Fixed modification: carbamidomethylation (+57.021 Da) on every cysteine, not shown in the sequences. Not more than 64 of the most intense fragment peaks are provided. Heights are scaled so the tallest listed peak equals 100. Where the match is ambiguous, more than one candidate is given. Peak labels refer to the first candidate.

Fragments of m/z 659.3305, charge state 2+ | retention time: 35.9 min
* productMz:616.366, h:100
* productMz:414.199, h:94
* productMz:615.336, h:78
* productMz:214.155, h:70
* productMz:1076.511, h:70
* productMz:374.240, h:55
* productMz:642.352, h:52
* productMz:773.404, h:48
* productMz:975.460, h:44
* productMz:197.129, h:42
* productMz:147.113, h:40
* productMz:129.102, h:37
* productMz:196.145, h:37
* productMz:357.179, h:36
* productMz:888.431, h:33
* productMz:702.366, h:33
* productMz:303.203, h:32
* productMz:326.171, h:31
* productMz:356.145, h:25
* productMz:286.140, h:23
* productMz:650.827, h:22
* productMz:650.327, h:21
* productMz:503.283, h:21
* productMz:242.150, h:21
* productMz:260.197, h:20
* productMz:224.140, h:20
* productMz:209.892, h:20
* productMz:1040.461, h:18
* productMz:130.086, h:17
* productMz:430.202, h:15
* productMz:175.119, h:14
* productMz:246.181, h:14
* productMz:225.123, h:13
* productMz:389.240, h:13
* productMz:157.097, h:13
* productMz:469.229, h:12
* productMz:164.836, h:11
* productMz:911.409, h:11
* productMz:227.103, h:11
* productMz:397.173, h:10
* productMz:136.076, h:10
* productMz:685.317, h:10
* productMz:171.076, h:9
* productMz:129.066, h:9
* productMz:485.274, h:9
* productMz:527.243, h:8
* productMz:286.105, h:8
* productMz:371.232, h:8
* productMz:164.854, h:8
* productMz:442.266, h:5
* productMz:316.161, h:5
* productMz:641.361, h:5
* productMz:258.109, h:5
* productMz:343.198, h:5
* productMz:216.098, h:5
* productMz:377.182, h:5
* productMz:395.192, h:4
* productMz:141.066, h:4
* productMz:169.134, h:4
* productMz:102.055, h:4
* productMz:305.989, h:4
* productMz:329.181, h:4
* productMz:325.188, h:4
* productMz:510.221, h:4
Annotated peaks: [(615.34, "y(5)"), (214.16, "a(2)"), (1076.51, "y(10)"), (773.40, "y(7)"), (975.46, "y(9)"), (147.11, "y(1)"), (129.10, "y(1)-H2O"), (888.43, "y(8)"), (702.37, "y(6)"), (326.17, "b(3)-NH3"), (356.15, "internal-PEE"), (650.83, "precursor-H2O 2+ 13C"), (650.33, "precursor-H2O 2+"), (242.15, "b(2)"), (260.20, "y(2)"), (224.14, "b(2)-H2O"), (1040.46, "b(10)-H2O"), (130.09, "y(1)-NH3"), (225.12, "b(2)-NH3"), (389.24, "y(3)"), (469.23, "internal-PEEL"), (911.41, "b(9)-H2O"), (227.10, "internal-PE"), (685.32, "b(7)-H2O"), (527.24, "b(5)-H2O"), (371.23, "y(3)-H2O"), (343.20, "b(3)"), (102.06, "Imm-E"), (325.19, "b(3)-H2O")]
Proposed peptide: QLTSDASPEELK
Reliability: high, 99%
Modifications: none
Chemical formula: C55H92N14O23
Error: +0.4 ppm
Matched intensity: 52%
Bonds covered: 9 of 11
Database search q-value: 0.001
Protein's organism: Clostridioides difficile
Measured neutral mass: 1316.646 Da
Termini: one end was not made by the enzyme
Stretches of unproven order: Q1-L2, P8-E9

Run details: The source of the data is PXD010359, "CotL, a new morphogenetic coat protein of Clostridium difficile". Source organism: Clostridioides difficile 630. Sample conditions: strain: 630; material: spores; extract: total spore proteins, urea 8 M. Proteolysis: trypsin. Tandem mass spectra were obtained on Q Exactive HF by means of HCD fragmentation.